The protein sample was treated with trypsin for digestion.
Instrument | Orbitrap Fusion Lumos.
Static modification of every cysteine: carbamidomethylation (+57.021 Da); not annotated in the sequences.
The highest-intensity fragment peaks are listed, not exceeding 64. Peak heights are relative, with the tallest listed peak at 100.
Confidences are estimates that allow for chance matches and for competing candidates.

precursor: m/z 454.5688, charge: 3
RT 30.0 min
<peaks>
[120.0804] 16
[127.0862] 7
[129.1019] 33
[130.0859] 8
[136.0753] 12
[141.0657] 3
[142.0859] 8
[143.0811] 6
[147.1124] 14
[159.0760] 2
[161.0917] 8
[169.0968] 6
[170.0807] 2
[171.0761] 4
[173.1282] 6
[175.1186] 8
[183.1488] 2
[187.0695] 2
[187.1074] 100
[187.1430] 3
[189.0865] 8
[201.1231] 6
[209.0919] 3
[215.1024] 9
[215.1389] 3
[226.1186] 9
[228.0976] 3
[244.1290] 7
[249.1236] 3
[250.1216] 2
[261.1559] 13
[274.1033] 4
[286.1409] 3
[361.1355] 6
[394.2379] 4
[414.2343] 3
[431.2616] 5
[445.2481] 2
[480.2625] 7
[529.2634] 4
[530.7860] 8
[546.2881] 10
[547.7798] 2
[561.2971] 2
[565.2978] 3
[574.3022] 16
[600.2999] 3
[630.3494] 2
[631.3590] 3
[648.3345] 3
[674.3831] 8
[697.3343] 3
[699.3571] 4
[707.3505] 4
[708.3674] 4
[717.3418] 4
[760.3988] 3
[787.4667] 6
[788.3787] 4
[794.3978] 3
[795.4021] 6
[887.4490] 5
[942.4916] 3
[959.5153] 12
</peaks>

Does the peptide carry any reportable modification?
None.

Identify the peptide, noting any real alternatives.
DVSTGDLKDAVNK
Confidence: 0.99

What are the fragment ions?
129.1019 y1-H2O; 130.0859 y1-NH3; 141.0657 internal TG-H2O; 147.1124 y1; 159.0760 internal TG; 161.0917 internal ST-CO; 171.0761 internal ST-H2O; 187.0695 internal DA; 187.1074 a2; 189.0865 internal ST; 215.1024 b2; 244.1290 y2-NH3; 261.1559 y2; 274.1033 internal TGD; 286.1409 internal GDL; 361.1355 internal STGD; 394.2379 y7++; 414.2343 y4-NH3; 431.2616 y4; 480.2625 y9++; 529.2634 y5-NH3; 530.7860 y10++; 546.2881 y5; 565.2978 y11-H2O++; 574.3022 y11++; 674.3831 y6; 787.4667 y7; 942.4916 y9-NH3; 959.5153 y9

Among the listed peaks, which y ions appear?
y1, y2, y4, y5, y6, y7, y9, y10 and y11.

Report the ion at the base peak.
The peak at m/z 187.1074 comes from a2, that is, the first 2 residues (DV), charge 1+, minus CO.